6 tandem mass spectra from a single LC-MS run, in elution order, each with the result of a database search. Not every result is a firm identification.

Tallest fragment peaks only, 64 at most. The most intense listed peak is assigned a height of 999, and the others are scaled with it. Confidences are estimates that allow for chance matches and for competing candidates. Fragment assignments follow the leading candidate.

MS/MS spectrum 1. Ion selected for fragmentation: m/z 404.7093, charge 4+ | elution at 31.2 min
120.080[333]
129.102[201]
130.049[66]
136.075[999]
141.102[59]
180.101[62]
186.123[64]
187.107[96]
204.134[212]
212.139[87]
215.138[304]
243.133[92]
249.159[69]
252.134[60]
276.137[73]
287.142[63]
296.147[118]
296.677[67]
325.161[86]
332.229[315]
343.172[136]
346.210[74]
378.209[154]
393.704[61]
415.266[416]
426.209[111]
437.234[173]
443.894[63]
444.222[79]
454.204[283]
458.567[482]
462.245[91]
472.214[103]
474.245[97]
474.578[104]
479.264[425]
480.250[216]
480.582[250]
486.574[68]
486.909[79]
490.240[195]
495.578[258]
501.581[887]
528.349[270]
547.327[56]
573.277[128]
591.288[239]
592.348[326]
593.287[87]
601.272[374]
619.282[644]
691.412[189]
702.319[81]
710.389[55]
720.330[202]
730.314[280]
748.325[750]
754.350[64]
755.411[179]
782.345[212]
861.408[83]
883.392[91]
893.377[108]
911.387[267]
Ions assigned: 204.134 = y1 +K[Carbamidomethyl], 332.229 = y2 +K, 479.264 = y3 +M[Oxidation], 592.348 = y4 +L, 296.677 = y4++, 755.411 = y5 +Y, 378.209 = y5++, 458.567 = y10+++, 501.581 = y11+++ +E, 243.133 = b2 +LE, 861.408 = b7, 186.123 = y1-H2O, 187.107 = y1-NH3, 415.266 = y3-CH4SO, 528.349 = y4-CH4SO, 691.412 = y5-CH4SO, 346.210 = y5-CH4SO++, 215.138 = a2, 325.161 = EGR-H2O internal, 343.172 = EGR internal, 472.214 = EGRE internal, 490.240 = GREF internal, 120.080 = F immonium, 136.075 = Y immonium
Leading candidate: LEGREFEYLM[Oxidation]KK[Carbamidomethyl] - 60% or LEGREFEYLM[Oxidation]K[Carbamidomethyl]K - 10% or other - 30%
Localization is not certain.

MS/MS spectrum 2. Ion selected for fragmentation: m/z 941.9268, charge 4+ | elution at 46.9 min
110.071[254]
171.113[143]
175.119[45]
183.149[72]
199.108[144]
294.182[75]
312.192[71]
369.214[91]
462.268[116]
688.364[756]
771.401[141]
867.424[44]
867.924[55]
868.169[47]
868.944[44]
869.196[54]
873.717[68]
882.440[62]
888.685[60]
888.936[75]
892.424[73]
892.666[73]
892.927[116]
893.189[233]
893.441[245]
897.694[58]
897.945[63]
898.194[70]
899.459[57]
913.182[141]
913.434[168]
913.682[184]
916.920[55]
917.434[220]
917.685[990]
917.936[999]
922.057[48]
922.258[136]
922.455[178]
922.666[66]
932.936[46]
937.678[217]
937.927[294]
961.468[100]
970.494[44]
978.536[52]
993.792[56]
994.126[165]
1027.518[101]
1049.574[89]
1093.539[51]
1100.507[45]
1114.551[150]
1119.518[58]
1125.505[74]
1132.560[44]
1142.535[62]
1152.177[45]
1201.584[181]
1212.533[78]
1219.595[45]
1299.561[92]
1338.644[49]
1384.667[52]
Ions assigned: 175.119 = y1 +R, 462.268 = y4 +SLS, 688.364 = y6 +PE, 1125.505 = y10, 1212.533 = y11 +S, 1299.561 = y12 +S, 199.108 = b2 +TP, 312.192 = b3 +L, 369.214 = b4 +G, 771.401 = y7-H3PO4, 899.459 = y8-H3PO4, 970.494 = y9-H3PO4, 1027.518 = y10-H3PO4, 1114.551 = y11-H3PO4, 1201.584 = y12-H3PO4, 1338.644 = y13-H3PO4, 294.182 = b3-H2O, 978.536 = b10-H3PO4, 1049.574 = b11-H3PO4, 1384.667 = b14-H3PO4, 171.113 = a2, 917.434 = p-H3PO4++++, 937.678 = p-NH3++++, 110.071 = H immonium, 937.927 = p-NH3++++ 13C
Leading candidate: TPLGPLSSRS[Phospho]APAS[Phospho]PNHAGVLSAHSSGAQT[Phospho]PESLSR - 35% or TPLGPLS[Phospho]SRSAPAS[Phospho]PNHAGVLSAHSSGAQT[Phospho]PESLSR - 25% or TPLGPLSS[Phospho]RSAPAS[Phospho]PNHAGVLSAHSSGAQT[Phospho]PESLSR - 25% or other - 15%
Localization is not certain.

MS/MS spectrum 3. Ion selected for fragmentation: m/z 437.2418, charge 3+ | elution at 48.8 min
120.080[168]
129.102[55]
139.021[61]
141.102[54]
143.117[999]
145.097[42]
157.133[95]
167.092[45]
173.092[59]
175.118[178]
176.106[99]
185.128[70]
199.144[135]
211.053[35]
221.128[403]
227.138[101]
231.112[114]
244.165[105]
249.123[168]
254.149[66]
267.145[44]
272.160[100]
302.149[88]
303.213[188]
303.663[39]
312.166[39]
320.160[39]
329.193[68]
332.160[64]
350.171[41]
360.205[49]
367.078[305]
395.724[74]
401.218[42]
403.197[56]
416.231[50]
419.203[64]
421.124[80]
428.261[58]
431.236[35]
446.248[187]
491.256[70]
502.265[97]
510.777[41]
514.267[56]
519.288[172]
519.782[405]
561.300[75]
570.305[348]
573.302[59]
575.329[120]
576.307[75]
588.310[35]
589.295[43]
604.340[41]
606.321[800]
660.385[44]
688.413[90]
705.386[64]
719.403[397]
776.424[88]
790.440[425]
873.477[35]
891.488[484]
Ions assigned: 175.118 = y1 +R, 303.213 = y2 +K, 519.288 = y4 +SE, 606.321 = y5 +S, 303.663 = y5++, 719.403 = y6 +L, 360.205 = y6++, 790.440 = y7 +A, 395.724 = y7++, 891.488 = y8 +T, 446.248 = y8++, 519.782 = y9++ +F, 570.305 = y10++ +T, 272.160 = b2 +[Carbamidomethyl]-IT, 588.310 = y5-H2O, 589.295 = y5-NH3, 873.477 = y8-H2O, 510.777 = y9-H2O++, 561.300 = y10-H2O++, 254.149 = b2-H2O, 401.218 = b3-H2O, 502.265 = b4-H2O, 573.302 = b5-H2O, 143.117 = a1, 244.165 = a2, 431.236 = p-H2O+++, 145.097 = TA-CO internal, 157.133 = AL-CO internal, 173.092 = TA internal, 185.128 = AL internal, 221.128 = TF-CO internal, 231.112 = TF-H2O internal, 249.123 = TF internal, 302.149 = FTA-H2O internal, 320.160 = FTA internal, 332.160 = TFT-H2O internal, 350.171 = TFT internal, 120.080 = F immonium
Leading candidate: [Carbamidomethyl]-ITFTALSSEKR - 85% or other - 15%
Mods: carbamidomethylation on the N-terminus
Molecular formula: C57H96N16O19
Protein: Forkhead box protein K2 (FOXK2, Q01167)

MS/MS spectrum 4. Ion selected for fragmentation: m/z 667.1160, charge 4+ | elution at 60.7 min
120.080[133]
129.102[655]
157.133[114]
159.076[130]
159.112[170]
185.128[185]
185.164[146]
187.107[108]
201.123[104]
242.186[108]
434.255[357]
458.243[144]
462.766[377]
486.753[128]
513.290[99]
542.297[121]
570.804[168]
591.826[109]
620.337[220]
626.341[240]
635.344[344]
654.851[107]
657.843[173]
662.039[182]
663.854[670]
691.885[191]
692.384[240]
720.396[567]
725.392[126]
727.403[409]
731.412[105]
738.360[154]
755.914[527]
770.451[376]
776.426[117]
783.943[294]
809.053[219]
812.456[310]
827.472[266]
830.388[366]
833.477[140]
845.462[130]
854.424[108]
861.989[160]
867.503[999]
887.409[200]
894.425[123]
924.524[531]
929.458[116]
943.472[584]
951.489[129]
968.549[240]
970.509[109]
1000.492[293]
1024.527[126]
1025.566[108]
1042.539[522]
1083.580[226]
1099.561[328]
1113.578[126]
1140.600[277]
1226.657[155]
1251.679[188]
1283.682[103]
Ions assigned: 827.472 = y7, 924.524 = y8 +P, 462.766 = y8++, 1025.566 = y9 +T, 513.290 = y9++, 1140.600 = y10 +D, 570.804 = y10++, 620.337 = y11++ +V, 663.854 = y12++ +S, 720.396 = y13++ +L, 755.914 = y14++ +A, 812.456 = y15++ +I, 861.989 = y16++ +V, 242.186 = b2 +IK, 830.388 = b8, 943.472 = b9 +I, 1042.539 = b10 +V, 1226.657 = b12 +IA, 129.102 = y1-H2O, 654.851 = y12-H2O++, 1024.527 = b10-H2O, 157.133 = IA-CO internal, 159.112 = SV-CO internal, 185.128 = IA internal, 187.107 = SV internal, 201.123 = LS internal
Leading candidate: IKTEDGEGIVIALSVDTPPAAVRE[Carbamidomethyl]K - 50% or IKTEDGEGIVIALSVD[Carbamidomethyl]TPPAAVREK - 10% or other - 40%
Localization is not certain.

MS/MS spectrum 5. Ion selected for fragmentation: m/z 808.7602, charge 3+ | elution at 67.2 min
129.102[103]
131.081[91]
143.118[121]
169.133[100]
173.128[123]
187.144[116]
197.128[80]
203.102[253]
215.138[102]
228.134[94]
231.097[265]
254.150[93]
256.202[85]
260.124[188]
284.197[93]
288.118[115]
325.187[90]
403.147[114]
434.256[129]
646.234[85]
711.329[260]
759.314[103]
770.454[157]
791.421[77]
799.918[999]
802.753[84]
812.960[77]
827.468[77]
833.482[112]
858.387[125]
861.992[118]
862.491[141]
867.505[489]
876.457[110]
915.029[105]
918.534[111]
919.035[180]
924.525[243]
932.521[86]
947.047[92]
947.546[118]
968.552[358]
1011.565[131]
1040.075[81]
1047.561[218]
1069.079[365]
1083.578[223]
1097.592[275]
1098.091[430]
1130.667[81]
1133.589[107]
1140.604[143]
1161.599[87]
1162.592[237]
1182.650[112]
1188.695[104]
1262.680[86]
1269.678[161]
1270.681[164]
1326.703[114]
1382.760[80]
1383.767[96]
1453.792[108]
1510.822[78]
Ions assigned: 770.454 = y7, 867.505 = y8 +P, 434.256 = y8++, 968.552 = y9 +T, 1083.578 = y10 +D, 1182.650 = y11 +V, 1269.678 = y12 +S, 1382.760 = y13 +L, 1453.792 = y14 +A, 833.482 = y16++ +VI, 918.534 = y18++ +GI, 1011.565 = y19++ +E[Carbamidomethyl], 1040.075 = y20++ +G, 1097.592 = y21++ +D, 231.097 = b2 +TE, 403.147 = b4 +DG, 646.234 = b6 +E[Carbamidomethyl]G, 759.314 = b7 +I, 858.387 = b8 +V, 129.102 = y1-H2O, 203.102 = a2, 802.753 = p-H2O+++, 284.197 = VIA internal, 919.035 = y18++ 13C, 1098.091 = y21++ 13C, 1270.681 = y12 13C, 1383.767 = y13 13C
Leading candidate: TEDGE[Carbamidomethyl]GIVIALSVDTPPAAVREK - 40% or TED[Carbamidomethyl]GEGIVIALSVDTPPAAVREK - 10% or TE[Carbamidomethyl]DGEGIVIALSVDTPPAAVREK - 10% or [Carbamidomethyl]-TEDGEGIVIALSVDTPPAAVREK - 5% or other - 35%
Localization is not certain.

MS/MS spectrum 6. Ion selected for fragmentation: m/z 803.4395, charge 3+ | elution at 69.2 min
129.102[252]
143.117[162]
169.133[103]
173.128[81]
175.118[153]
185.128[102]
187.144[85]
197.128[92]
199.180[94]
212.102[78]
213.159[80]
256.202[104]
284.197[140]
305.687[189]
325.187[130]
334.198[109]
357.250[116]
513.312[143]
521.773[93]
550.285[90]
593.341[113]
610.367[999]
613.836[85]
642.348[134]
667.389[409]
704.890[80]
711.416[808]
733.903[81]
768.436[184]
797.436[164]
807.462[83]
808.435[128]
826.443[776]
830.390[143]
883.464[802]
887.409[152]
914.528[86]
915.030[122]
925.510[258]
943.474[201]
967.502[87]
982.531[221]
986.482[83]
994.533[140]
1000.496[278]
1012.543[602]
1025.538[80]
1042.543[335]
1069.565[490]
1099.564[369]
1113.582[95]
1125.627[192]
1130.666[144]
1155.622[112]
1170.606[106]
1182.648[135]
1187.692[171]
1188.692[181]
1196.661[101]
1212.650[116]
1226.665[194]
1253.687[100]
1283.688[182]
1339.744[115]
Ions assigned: 175.118 = y1 +R, 513.312 = y5, 610.367 = y6 +P, 305.687 = y6++, 711.416 = y7 +T, 826.443 = y8 +D, 925.510 = y9 +V, 1012.543 = y10 +S, 1125.627 = y11 +L, 1196.661 = y12 +A, 830.390 = b7, 887.409 = b8 +G, 1000.496 = b9 +I, 1099.564 = b10 +V, 550.285 = b10++, 1212.650 = b11 +I, 1283.688 = b12 +A, 642.348 = b12++, 593.341 = y6-NH3, 808.435 = y8-H2O, 994.533 = y10-H2O, 797.436 = p-H2O+++, 185.128 = IA internal, 213.159 = IV internal, 284.197 = VIA internal
Leading candidate: IKTED[Carbamidomethyl]GEGIVIALSVDTPPAAVR - 20% or IKTEDGE[Carbamidomethyl]GIVIALSVDTPPAAVR - 20% or IKTE[Carbamidomethyl]DGEGIVIALSVDTPPAAVR - 20% or [Carbamidomethyl]-IKTEDGEGIVIALSVDTPPAAVR - 5% or other - 35%
Localization is not certain.

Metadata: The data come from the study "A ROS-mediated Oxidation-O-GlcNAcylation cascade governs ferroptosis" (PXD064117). Sample: Homo sapiens. Protease for the digest: trypsin. Precursors were fragmented using HCD; instrument: Orbitrap Fusion Lumos.